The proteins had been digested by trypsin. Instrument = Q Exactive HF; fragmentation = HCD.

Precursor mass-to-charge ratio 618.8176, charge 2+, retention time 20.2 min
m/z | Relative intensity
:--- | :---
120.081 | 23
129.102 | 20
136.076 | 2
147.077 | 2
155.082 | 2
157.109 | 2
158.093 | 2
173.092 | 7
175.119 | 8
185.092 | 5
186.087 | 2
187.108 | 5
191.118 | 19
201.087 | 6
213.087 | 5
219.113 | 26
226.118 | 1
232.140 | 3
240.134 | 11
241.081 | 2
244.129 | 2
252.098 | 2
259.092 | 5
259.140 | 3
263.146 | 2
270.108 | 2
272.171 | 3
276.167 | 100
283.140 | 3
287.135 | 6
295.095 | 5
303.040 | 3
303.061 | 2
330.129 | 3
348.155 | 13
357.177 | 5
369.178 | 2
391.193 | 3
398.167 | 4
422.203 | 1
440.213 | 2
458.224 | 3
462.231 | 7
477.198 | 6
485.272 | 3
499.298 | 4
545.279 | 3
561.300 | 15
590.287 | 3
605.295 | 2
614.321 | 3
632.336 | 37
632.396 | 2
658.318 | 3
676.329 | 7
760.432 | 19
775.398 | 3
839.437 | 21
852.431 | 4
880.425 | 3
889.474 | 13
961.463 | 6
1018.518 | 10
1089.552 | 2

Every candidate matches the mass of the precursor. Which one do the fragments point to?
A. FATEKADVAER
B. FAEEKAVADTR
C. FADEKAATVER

Selected: B, FAEEKAVADTR. Number of matched b and y ions: 5 for A, 18 for B and 5 for C.

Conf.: 99%
Peak identities: 120.081 (immonium F), 157.109 (y1-H2O), 158.093 (y1-NH3), 173.092 (int AE-CO), 175.119 (y1), 191.118 (a2), 201.087 (int AE), 219.113 (b2), 241.081 (int EE-H2O), 259.092 (int EE), 259.140 (y2-NH3), 276.167 (y2), 330.129 (int AEE), 348.155 (b3), 357.177 (int AVAD), 391.193 (y3), 458.224 (int AEEK), 462.231 (y4), 477.198 (b4), 545.279 (y10++), 561.300 (y5), 605.295 (b5), 614.321 (y6-H2O), 632.336 (y6), 658.318 (b6-H2O), 676.329 (b6), 760.432 (y7), 775.398 (b7), 889.474 (y8), 961.463 (b9), 1018.518 (y9), 1089.552 (y10)